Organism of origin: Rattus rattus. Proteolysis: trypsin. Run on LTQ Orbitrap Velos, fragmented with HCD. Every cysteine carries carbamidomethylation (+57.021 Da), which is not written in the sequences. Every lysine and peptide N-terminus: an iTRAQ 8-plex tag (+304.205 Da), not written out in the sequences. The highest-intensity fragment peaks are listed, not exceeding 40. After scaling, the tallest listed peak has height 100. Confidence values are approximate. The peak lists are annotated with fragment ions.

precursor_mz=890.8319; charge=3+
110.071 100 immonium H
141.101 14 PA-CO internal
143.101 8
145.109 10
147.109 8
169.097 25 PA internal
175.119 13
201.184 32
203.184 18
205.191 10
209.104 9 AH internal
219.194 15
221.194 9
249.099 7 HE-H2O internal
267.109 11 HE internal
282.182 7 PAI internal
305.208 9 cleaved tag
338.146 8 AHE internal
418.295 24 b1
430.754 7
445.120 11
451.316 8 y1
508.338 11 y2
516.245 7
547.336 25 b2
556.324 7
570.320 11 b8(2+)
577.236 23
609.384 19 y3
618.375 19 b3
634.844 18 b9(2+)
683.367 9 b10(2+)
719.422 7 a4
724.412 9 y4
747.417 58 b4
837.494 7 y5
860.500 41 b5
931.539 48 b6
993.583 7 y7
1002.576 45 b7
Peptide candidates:
1. LEAELAAHEPAIQGVLDTGK - 99%
Mods: only the fixed ones
Mass error: -4.1 ppm
Intensity explained: 76%
Bond coverage: 16 of 19
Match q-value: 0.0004
Precursor neutral mass: 2669.474 Da
Stretches of unproven order: A11-Q13, G14-V15